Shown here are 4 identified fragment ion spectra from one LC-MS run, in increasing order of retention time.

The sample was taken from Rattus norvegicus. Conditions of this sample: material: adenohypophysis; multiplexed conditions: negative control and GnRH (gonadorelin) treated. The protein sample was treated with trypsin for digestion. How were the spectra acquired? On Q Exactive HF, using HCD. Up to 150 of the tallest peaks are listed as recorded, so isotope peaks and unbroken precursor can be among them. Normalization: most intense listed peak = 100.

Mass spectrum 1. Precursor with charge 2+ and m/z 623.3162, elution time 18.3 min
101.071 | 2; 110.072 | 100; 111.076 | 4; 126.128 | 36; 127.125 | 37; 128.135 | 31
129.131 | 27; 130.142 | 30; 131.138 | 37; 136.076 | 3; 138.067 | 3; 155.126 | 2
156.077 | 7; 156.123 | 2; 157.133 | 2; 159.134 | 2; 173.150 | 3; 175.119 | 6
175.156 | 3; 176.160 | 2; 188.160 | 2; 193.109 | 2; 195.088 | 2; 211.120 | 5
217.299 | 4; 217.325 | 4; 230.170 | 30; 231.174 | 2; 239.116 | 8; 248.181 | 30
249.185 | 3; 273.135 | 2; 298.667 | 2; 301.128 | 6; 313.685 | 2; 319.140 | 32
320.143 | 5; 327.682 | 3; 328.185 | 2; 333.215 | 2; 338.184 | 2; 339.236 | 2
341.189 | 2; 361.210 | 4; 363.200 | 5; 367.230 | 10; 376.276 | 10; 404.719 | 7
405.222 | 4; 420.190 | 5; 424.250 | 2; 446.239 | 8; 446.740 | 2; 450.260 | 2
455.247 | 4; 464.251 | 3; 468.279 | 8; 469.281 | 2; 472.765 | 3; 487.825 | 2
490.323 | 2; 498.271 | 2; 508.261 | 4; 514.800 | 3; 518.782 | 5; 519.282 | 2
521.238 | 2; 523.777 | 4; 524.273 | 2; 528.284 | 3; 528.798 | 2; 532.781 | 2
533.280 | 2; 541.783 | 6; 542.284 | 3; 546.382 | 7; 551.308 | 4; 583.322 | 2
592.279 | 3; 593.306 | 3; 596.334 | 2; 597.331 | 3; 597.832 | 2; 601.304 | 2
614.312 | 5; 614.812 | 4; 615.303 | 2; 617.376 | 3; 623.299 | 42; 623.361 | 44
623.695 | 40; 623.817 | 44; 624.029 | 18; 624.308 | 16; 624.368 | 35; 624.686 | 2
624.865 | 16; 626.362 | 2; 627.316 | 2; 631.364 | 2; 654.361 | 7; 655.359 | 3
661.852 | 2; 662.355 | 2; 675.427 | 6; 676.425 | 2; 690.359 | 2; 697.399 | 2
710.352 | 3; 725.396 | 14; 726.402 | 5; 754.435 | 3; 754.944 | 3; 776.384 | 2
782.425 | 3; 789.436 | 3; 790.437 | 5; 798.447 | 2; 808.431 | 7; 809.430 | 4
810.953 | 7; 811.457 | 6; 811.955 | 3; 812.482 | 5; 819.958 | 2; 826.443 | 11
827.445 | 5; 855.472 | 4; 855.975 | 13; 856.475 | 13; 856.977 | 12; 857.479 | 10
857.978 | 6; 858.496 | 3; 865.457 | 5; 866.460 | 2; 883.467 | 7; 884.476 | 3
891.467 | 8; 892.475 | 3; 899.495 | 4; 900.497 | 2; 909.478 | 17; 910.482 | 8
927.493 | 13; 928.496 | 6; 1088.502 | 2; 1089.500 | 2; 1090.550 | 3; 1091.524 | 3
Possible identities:
#1 (tmt)-HTWATTHY [0.99]
Molecular formula: C55[13C]4H81N14[15N]O15; Bonds covered: 7 of 7; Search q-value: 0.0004; Species: Rattus norvegicus; Precursor neutral mass: 1244.618 Da
Peak identities: 110.072 is imm H, 111.076 is imm H 13C, 126.128 is reporter ion, 127.125 is reporter ion, 128.135 is reporter ion, 129.131 is reporter ion, 130.142 is reporter ion, 131.138 is reporter ion, 136.076 is imm Y, 211.120 is internal TH-CO, 230.170 is tag ion, 231.174 is tag ion 13C, 239.116 is internal TH, 301.128 is y2-H2O, 319.140 is y2, 320.143 is y2 13C, 339.236 is a1, 363.200 is b4++, 367.230 is b1, 404.719 is b5-H2O++, 405.222 is b5-H2O++ 13C, 420.190 is y3, 455.247 is b6-H2O++, 464.251 is b6++, 468.279 is b2, 469.281 is b2 13C, 521.238 is y4, 523.777 is b7-H2O++, 532.781 is b7++, 533.280 is b7++ 13C, 592.279 is y5, 614.312 is precursor-H2O++, 614.812 is precursor-H2O++ 13C, 626.362 is a3, 654.361 is b3, 655.359 is b3 13C, 697.399 is a4, 725.396 is b4, 726.402 is b4 13C, 798.447 is a5, 808.431 is b5-H2O, 809.430 is b5-H2O 13C, 826.443 is b5, 827.445 is b5 13C, 899.495 is a6, 900.497 is a6 13C, 909.478 is b6-H2O, 910.482 is b6-H2O 13C, 927.493 is b6, 928.496 is b6 13C

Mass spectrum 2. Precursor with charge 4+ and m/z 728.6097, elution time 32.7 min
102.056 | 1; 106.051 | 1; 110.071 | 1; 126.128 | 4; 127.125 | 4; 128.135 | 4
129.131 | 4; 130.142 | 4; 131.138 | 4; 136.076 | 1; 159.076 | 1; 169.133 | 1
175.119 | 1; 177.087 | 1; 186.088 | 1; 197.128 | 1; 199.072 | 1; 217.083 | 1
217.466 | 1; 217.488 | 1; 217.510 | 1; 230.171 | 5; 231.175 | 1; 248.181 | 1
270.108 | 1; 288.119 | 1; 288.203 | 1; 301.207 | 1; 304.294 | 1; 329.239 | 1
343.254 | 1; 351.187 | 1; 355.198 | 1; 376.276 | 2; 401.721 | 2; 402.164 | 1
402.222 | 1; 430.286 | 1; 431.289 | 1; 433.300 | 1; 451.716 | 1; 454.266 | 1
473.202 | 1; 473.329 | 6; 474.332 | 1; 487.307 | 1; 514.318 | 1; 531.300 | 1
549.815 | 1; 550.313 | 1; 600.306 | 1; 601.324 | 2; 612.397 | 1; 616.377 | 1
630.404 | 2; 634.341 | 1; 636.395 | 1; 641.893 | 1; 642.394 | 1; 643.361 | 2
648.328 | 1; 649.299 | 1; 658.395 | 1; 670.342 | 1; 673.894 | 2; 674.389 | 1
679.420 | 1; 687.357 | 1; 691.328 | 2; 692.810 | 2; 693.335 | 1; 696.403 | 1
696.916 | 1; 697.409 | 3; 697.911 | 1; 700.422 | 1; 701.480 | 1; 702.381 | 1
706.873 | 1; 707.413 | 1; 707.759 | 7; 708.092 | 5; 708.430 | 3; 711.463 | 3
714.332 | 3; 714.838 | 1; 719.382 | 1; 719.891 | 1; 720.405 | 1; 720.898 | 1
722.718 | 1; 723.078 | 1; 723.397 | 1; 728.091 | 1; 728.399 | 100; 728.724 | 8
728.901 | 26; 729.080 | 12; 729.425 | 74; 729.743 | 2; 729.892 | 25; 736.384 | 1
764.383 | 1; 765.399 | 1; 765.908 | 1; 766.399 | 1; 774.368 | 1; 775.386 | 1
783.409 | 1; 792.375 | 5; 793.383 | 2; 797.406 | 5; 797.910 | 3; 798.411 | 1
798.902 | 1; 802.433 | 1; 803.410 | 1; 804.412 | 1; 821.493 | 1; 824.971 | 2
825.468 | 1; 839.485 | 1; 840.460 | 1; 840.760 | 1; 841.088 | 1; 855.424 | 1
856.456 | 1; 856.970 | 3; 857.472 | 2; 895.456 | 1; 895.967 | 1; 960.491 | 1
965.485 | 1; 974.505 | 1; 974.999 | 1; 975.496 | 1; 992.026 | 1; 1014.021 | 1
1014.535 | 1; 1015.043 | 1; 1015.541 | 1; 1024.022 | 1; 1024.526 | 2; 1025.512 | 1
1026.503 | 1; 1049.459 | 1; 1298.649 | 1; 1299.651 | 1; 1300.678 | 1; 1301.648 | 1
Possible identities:
#1 (tmt)-VSDC(cam)TPAM(ox)EK(tmt)PVSAVTDANASEAS [0.90]
Molecular formula: C114[13C]8H201N29[15N]2O46S2; Bonds covered: 10 of 23; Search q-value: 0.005; Species: Rattus norvegicus; Precursor neutral mass: 2910.410 Da
Peak identities: 102.056 is imm E, 106.051 is y1, 126.128 is reporter ion, 127.125 is reporter ion, 128.135 is reporter ion, 129.131 is reporter ion, 130.142 is reporter ion, 131.138 is reporter ion, 159.076 is y2-H2O, 177.087 is y2, 230.171 is tag ion, 231.175 is tag ion 13C, 288.119 is y3-H2O, 329.239 is b1, 531.300 is b3, 691.328 is b4, 764.383 is a5, 774.368 is b5-H2O, 792.375 is b5, 793.383 is b5 13C, 797.406 is b10++, 797.910 is b10++ 13C, 798.411 is b10++ 13C2, 895.456 is b12++, 965.485 is b14-H2O++, 974.505 is b14++, 974.999 is b14++ 13C, 975.496 is b14++ 13C2, 1024.022 is b15++, 1024.526 is b15++ 13C

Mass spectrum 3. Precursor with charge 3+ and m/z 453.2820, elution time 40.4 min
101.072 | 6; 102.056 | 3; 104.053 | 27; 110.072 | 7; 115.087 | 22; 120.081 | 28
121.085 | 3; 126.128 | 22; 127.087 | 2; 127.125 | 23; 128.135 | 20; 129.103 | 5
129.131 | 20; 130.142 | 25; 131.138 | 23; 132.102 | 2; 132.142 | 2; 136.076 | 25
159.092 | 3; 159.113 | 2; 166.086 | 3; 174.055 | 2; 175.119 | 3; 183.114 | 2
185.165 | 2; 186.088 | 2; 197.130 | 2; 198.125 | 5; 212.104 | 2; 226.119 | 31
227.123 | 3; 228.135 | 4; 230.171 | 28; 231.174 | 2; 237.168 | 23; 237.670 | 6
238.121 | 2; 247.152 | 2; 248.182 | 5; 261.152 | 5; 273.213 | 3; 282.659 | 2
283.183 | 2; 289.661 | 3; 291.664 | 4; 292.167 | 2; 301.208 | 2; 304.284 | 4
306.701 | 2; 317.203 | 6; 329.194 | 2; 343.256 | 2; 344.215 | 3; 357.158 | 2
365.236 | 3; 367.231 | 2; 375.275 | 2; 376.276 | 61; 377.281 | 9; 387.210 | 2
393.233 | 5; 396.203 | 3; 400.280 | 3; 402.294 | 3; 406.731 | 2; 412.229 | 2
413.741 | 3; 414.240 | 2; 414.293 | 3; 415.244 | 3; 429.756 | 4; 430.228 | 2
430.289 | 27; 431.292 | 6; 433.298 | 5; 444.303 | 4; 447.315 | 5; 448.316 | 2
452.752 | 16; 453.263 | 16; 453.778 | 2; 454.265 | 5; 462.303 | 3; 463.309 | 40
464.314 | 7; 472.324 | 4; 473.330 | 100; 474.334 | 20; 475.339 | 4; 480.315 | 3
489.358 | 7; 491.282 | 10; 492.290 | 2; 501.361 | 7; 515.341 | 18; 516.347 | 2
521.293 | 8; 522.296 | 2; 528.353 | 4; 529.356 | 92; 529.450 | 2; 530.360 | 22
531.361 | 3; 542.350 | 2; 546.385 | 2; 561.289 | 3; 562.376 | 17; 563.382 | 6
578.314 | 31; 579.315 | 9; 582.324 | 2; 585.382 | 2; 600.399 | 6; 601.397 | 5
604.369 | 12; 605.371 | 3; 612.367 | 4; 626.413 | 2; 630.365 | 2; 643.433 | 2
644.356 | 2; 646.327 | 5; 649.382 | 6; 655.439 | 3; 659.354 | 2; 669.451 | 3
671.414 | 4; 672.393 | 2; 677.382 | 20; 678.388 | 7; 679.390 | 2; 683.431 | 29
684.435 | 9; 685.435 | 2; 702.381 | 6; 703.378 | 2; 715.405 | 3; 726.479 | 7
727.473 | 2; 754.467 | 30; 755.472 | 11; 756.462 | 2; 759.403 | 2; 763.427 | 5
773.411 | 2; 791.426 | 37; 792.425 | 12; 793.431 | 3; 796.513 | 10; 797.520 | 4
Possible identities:
#1 (tmt)-SLVPQMPK(tmt) [0.99]
Molecular formula: C56[13C]8H110N12[15N]2O15S; Bonds covered: 7 of 7; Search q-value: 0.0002; Species: Rattus norvegicus; Precursor neutral mass: 1356.824 Da
Peak identities: 101.072 is imm Q, 104.053 is imm M, 126.128 is reporter ion, 127.125 is reporter ion, 128.135 is reporter ion, 129.131 is reporter ion, 130.142 is reporter ion, 131.138 is reporter ion, 132.142 is reporter ion 13C, 197.130 is internal VP, 198.125 is internal PQ-CO, 226.119 is internal PQ, 227.123 is internal PQ 13C, 230.171 is tag ion, 231.174 is tag ion 13C, 237.168 is y2++, 237.670 is y2++ 13C, 317.203 is b1, 357.158 is internal PQM, 376.276 is y1, 377.281 is y1 13C, 402.294 is a2, 406.731 is y5-NH3++, 415.244 is y5++, 430.289 is b2, 431.292 is b2 13C, 473.330 is y2, 474.334 is y2 13C, 475.339 is y2 13C2, 501.361 is a3, 529.356 is b3, 530.360 is b3 13C, 531.361 is b3 13C2, 604.369 is y3, 605.371 is y3 13C, 626.413 is b4, 715.405 is y4-NH3, 754.467 is b5, 755.472 is b5 13C

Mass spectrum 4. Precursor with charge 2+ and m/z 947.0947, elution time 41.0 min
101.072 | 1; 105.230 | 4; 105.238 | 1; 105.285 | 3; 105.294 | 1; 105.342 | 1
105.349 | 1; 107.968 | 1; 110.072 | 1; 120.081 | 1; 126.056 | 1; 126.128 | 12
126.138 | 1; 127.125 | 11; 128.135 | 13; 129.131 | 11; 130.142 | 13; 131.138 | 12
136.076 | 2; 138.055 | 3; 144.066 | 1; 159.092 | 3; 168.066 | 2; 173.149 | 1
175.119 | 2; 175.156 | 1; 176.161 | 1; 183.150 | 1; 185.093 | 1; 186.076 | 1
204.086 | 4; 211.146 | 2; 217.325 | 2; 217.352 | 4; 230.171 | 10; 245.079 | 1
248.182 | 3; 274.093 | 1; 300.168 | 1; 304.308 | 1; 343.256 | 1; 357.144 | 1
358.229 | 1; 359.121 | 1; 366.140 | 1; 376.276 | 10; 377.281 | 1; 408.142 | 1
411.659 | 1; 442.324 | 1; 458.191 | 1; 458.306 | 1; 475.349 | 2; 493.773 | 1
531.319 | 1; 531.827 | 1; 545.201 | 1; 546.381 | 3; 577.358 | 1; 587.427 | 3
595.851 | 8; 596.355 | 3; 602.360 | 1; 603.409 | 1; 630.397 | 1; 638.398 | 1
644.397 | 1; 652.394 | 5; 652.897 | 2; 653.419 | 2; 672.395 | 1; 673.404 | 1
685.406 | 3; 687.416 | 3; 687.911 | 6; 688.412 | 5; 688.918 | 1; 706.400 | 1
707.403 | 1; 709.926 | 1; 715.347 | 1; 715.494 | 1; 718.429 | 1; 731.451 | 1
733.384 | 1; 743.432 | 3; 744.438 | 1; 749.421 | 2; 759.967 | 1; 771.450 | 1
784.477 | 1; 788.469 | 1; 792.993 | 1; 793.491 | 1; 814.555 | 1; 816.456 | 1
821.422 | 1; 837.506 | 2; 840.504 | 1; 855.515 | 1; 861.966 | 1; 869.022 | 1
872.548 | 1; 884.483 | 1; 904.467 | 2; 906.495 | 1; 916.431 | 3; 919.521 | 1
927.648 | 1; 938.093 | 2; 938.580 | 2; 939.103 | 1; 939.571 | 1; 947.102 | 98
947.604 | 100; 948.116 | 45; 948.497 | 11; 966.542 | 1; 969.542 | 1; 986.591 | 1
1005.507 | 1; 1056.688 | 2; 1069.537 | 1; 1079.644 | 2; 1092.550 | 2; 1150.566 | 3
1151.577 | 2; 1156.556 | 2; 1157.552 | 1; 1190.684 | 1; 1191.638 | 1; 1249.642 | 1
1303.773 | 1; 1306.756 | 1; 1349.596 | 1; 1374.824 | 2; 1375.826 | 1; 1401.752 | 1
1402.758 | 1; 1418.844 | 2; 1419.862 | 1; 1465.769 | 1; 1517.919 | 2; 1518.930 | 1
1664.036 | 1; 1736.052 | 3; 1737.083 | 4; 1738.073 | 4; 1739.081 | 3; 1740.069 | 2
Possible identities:
#1 (tmt)-K(tmt)QVLESFQVK(tmt) [0.99]
Molecular formula: C79[13C]12H152N17[15N]3O22; Bonds covered: 8 of 9; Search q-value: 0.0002; Precursor neutral mass: 1892.175 Da
Peak identities: 101.072 is imm Q, 120.081 is imm F, 126.128 is reporter ion, 127.125 is reporter ion, 128.135 is reporter ion, 129.131 is reporter ion, 130.142 is reporter ion, 131.138 is reporter ion, 230.171 is tag ion, 376.276 is y1, 377.281 is y1 13C, 475.349 is y2, 531.319 is y7-H2O++, 587.427 is b1, 603.409 is y3, 709.926 is b8++, 715.494 is b2, 814.555 is b3, 837.506 is y5, 927.648 is b4, 938.093 is precursor-H2O++, 938.580 is precursor-NH3++, 947.102 is precursor++, 947.604 is precursor++ 13C, 966.542 is y6, 1056.688 is b5, 1079.644 is y7, 1306.756 is y9, 1418.844 is b8, 1517.919 is b9, 1518.930 is b9 13C